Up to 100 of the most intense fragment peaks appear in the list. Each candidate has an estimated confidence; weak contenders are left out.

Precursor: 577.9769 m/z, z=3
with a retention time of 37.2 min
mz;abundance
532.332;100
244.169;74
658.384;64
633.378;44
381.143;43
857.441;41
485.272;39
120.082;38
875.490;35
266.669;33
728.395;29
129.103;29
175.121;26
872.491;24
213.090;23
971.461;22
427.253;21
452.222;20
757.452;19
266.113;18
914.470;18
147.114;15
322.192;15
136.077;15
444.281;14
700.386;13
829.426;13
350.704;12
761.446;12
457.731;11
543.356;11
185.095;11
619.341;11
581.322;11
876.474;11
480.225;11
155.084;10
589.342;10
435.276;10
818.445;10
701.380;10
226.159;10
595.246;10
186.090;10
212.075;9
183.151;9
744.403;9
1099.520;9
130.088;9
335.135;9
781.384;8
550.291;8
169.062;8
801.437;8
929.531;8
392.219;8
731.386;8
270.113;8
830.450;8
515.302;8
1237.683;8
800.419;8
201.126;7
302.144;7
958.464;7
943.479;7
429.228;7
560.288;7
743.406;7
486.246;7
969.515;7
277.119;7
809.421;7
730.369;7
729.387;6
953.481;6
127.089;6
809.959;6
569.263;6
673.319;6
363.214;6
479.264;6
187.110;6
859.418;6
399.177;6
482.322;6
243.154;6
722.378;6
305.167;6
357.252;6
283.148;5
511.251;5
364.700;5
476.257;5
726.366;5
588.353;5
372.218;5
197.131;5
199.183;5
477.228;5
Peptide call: no peptide assigned

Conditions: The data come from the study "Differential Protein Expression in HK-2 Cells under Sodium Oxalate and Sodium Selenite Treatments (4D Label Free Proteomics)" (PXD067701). Taxonomy: Homo sapiens. Sample conditions: strain: HK-2; material: cells; treatment: sodium oxalate. The sample was digested using trypsin. Precursors were fragmented using HCD; instrument: Q Exactive.